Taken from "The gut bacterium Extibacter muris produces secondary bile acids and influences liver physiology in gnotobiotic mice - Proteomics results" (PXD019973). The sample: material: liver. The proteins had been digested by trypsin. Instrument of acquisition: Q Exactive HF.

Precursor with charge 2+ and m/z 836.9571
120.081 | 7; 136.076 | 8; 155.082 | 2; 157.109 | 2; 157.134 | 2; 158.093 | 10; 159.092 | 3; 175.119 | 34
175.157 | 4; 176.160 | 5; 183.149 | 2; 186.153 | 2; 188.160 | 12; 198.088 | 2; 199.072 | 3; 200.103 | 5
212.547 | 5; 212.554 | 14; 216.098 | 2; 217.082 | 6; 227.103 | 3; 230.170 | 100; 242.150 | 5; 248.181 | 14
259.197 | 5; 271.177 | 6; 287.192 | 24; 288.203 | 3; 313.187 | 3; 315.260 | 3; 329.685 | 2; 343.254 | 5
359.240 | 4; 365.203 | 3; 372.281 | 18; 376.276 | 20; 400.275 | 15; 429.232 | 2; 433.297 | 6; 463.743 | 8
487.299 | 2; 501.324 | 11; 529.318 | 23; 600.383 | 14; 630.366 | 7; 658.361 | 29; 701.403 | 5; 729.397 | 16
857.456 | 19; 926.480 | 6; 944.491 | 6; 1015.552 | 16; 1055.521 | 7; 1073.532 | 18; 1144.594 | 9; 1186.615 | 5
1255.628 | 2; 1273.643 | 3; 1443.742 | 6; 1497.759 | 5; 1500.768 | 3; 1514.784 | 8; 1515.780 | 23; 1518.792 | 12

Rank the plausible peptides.
[TMT6plex]-GLEEAQSEIQALR (confidence 0.99)

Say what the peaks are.
157.109 is y1-H2O; 158.093 is y1-NH3; 175.119 is y1; 198.088 is QS-H2O internal; 199.072 is SE-H2O internal; 200.103 is AQ internal; 216.098 is QS internal; 217.082 is SE internal; 230.170 is intact tag; 242.150 is IQ internal; 259.197 is a1; 271.177 is y2-NH3; 287.192 is b1; 288.203 is y2; 313.187 is IQA internal; 359.240 is y3; 372.281 is a2; 400.275 is b2; 487.299 is y4; 501.324 is a3; 529.318 is b3; 600.383 is y5; 630.366 is a4; 658.361 is b4; 701.403 is a5; 729.397 is b5; 857.456 is b6; 926.480 is b7-H2O; 944.491 is b7; 1015.552 is y9; 1055.521 is b8-H2O; 1073.532 is b8; 1144.594 is y10; 1186.615 is b9; 1255.628 is y11-H2O; 1273.643 is y11

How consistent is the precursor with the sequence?
Computed m/z 836.9570, giving +0.1 ppm error.

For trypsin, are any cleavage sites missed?
No.